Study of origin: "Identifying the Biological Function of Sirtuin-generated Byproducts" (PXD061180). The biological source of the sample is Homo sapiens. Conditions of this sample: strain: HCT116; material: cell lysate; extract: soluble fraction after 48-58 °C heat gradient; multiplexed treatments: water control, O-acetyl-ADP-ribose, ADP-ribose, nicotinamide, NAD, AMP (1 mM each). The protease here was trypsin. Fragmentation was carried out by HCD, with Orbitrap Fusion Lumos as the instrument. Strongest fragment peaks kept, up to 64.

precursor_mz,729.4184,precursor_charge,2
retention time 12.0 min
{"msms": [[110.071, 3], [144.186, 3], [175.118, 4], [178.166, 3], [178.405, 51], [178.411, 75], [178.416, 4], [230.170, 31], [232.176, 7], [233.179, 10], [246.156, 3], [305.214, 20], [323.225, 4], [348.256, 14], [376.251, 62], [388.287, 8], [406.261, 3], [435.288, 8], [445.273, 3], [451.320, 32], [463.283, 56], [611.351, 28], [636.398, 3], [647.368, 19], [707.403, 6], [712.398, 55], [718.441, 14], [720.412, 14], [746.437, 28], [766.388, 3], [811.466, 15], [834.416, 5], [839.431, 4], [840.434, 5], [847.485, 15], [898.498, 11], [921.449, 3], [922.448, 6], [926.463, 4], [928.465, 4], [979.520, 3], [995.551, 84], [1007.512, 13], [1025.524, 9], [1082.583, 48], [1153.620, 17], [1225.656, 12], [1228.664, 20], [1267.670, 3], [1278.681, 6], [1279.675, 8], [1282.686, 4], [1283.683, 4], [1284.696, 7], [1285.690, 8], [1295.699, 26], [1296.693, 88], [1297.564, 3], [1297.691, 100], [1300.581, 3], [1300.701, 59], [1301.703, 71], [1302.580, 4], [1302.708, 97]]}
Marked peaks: 305.214 is tag ion | 348.256 is a1 | 376.251 is b1 | 435.288 is a2 | 445.273 is b2-H2O | 451.320 is y1 | 463.283 is b2 | 611.351 is y2 | 647.368 is b4 | 712.398 is y3 | 718.441 is a5 | 720.412 is prec-H2O^2 | 746.437 is b5 | 811.466 is y4 | 847.485 is b6 | 898.498 is y5 | 979.520 is a7 | 995.551 is y6 | 1007.512 is b7 | 1082.583 is y7
Best hit: [+304.2071]-ASPSVTC[+57.0215]K[+304.2071], 99%
Modifications: a TMTpro tag on the N-terminus, carbamidomethylation on C7 and a TMTpro tag on K8
Chemical formula: C50[13C]14H110N12[15N]4O19S
Error: +1.2 ppm
Bond coverage: 7 of 7
From protein: Zinc finger protein 609 (ZNF609, O15014)
Position in protein: 1284-1291
Organism: Homo sapiens